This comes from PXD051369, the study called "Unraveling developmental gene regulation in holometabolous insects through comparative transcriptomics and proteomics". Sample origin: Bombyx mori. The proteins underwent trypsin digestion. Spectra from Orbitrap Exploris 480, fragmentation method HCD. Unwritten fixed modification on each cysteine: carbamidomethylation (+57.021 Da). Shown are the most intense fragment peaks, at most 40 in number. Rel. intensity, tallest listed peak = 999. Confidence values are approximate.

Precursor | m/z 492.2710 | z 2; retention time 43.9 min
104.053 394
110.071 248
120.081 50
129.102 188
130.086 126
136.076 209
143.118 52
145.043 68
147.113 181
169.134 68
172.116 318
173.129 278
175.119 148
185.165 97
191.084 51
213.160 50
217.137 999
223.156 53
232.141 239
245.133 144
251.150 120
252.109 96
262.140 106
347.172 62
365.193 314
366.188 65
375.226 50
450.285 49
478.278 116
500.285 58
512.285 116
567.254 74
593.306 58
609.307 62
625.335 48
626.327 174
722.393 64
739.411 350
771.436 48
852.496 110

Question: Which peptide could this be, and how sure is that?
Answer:
* MIINHIDK | secure

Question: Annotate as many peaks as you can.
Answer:
217.137 → a2
104.053 → imm. M
739.411 → y6
365.193 → int(INH)
110.071 → imm. H
129.102 → y1-H2O
147.113 → y1
626.327 → y5
245.133 → b2
130.086 → y1-NH3
251.150 → int(HI)
512.285 → y4
478.278 → int(IINH)
852.496 → y7
262.140 → y2
252.109 → int(NH)
223.156 → int(HI-CO)
375.226 → y3

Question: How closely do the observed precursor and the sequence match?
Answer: Calc. m/z 492.2708, error +0.5 ppm.